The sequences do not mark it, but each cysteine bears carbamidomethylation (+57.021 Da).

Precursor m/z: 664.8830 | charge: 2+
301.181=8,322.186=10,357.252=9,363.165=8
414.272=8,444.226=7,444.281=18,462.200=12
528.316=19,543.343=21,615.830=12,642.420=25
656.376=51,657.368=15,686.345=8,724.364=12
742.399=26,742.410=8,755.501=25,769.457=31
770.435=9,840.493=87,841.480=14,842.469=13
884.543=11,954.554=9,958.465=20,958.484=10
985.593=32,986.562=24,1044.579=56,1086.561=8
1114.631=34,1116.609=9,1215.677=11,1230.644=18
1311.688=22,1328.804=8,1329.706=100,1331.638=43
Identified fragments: [(357.252, "y3 +PLK"), (444.281, "y4 +S"), (543.343, "y5 +V"), (642.420, "y6 +V"), (755.501, "y7 +L"), (884.543, "y8 +E"), (985.593, "y9 +T"), (1114.631, "y10 +E"), (1215.677, "y11 +T"), (656.376, "precursor-NH3 2+")]
Likeliest peptide: LTETELVVSPLK
Match confidence: 99%
Elemental formula: C60H105N13O20
Error: -6.3 ppm
Explained intensity: 27%
Backbone bonds with an ion: 9 of 11

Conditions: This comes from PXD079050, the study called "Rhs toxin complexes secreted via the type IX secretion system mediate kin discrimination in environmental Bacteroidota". The material is from Chryseobacterium nematophagum. Sample details: material: culture supernatant (secreted proteins); genotype: wild type; time: overnight culture; extract: TCA precipitation. Protease used: trypsin. Measurements were performed with timsTOF HT as the instrument.